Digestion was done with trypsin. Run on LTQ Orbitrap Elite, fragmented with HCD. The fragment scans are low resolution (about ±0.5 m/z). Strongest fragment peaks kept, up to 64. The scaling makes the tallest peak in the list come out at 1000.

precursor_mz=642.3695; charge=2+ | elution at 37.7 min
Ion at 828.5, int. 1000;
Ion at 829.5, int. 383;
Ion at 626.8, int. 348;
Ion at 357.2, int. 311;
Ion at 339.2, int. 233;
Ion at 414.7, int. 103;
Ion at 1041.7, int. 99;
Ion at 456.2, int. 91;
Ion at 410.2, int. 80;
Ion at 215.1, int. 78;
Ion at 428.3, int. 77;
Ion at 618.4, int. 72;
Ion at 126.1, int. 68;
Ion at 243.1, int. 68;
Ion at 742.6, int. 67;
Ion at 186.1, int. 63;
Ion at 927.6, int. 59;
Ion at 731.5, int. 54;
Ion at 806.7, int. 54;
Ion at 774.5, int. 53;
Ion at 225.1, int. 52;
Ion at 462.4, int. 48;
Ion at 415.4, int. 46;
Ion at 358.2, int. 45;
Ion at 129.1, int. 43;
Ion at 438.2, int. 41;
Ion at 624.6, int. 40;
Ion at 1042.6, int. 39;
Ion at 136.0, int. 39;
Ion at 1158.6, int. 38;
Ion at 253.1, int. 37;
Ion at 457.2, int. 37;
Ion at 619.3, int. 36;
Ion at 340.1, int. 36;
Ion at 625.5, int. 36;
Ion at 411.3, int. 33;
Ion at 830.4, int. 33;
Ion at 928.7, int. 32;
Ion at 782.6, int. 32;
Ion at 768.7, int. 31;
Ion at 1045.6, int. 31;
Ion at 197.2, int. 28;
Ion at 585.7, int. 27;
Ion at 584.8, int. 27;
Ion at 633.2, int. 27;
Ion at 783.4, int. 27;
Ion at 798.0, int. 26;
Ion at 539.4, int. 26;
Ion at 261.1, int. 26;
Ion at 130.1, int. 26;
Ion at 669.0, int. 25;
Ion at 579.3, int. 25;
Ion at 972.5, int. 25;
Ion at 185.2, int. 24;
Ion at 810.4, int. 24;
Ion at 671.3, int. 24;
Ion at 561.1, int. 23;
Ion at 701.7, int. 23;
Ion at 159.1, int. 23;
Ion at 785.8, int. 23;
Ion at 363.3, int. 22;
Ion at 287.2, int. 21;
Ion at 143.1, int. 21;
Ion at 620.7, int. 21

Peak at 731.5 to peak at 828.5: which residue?
Taking the difference yields 97.0, in agreement with proline (P), residue mass 97.1.

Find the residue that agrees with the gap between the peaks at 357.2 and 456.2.
A residue mass of 99.1, that of valine (V), matches the observed gap of 99.0.

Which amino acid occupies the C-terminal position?
Arginine, symbol R.

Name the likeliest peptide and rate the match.
ELNVPLGVVTSR
ID confidence: very high

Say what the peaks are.
* 215.1 = a2
* 225.1 = b2-H2O
* 243.1 = b2
* 339.2 = b3-H2O
* 357.2 = b3
* 358.2 = b3 iso1
* 363.3 = y3
* 414.7 = y8++
* 428.3 = a4
* 438.2 = b4-H2O
* 456.2 = b4
* 457.2 = b4 iso1
* 462.4 = y4
* 618.4 = y6
* 619.3 = y6 iso1
* 731.5 = y7
* 810.4 = y8-H2O
* 828.5 = y8
* 829.5 = y8 iso1
* 927.6 = y9
* 928.7 = y9 iso1
* 1041.7 = y10
* 1042.6 = y10 iso1